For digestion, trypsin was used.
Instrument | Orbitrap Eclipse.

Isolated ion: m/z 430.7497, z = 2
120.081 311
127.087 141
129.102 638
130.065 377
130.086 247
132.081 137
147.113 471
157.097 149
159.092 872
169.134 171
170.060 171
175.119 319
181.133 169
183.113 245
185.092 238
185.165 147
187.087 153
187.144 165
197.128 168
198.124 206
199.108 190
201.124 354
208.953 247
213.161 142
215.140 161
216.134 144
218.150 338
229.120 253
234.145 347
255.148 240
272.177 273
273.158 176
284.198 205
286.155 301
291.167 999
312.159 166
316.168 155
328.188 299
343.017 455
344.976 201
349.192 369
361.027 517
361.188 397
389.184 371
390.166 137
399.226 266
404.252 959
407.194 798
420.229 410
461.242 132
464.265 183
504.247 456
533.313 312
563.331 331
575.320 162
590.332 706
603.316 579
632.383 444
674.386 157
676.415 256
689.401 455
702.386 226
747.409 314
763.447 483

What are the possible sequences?
LDVLAMAK
Est. probability: 0.99

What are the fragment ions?
y1 +K = 147.113, y2 +A = 218.150, y3 +M = 349.192, y4 +A = 420.229, y5 +L = 533.313, y6 +V = 632.383, y7 +D = 747.409, b2 +LD = 229.120, b3 +V = 328.188, y1-H2O = 129.102, y1-NH3 = 130.086, a2 = 201.124
Probable co-eluting peptide: KYDPVVWLGSK, charge 3, m/z 431.24; its peaks: y2 = 234.145, y3 = 291.167, y4 = 404.252, b3 = 407.194, b4 = 504.247, y5 = 590.332, b5 = 603.316, y6 = 689.401, b6 = 702.386